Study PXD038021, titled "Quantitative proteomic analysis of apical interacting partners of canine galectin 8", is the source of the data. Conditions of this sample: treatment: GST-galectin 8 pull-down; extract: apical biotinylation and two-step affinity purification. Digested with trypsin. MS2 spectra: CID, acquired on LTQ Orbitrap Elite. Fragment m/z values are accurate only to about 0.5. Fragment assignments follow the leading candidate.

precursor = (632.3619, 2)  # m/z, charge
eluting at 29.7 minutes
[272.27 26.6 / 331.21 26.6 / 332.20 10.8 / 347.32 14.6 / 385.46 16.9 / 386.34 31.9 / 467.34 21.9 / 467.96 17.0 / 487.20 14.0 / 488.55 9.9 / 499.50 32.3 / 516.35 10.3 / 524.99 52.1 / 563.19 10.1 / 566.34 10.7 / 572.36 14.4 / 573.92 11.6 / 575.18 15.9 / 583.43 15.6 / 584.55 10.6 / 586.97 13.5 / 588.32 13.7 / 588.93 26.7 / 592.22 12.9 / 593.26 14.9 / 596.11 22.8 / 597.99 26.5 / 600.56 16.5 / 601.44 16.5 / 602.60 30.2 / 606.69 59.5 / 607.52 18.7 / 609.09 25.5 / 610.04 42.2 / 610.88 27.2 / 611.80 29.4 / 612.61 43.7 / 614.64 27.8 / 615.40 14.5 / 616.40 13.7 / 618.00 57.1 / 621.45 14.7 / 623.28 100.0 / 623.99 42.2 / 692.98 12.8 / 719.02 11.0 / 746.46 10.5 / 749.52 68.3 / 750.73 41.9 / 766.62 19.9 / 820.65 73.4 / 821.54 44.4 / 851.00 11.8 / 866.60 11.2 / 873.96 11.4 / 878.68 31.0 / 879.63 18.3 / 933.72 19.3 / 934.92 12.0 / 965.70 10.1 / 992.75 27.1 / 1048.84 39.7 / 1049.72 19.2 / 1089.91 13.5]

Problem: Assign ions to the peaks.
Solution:
- 272.27: y2 +PR
- 386.34: y3 +N
- 499.50: y4 +L
- 749.52: y6 +LH
- 820.65: y7 +A
- 933.72: y8 +I
- 1048.84: y9 +D
- 524.99: y9++
- 331.21: b3 +SKD
- 878.68: b8
- 992.75: b9 +N
- 1089.91: b10 +P
- 623.28: p-H2O++
- 821.54: y7 isotope
- 879.63: b8 isotope
- 1049.72: y9 isotope

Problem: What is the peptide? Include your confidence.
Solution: SKDIALHLNPR
ID confidence: near certain

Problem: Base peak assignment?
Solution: m/z 623.28, ion p-H2O++, the whole peptide after loss of water.

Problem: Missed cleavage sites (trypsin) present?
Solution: 1: after K2.

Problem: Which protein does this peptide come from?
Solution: Galectin (A0A8C0PTM7), residues 327 to 337 (shared; other genes: 10).

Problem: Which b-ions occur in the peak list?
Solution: b3, b8, b9 and b10.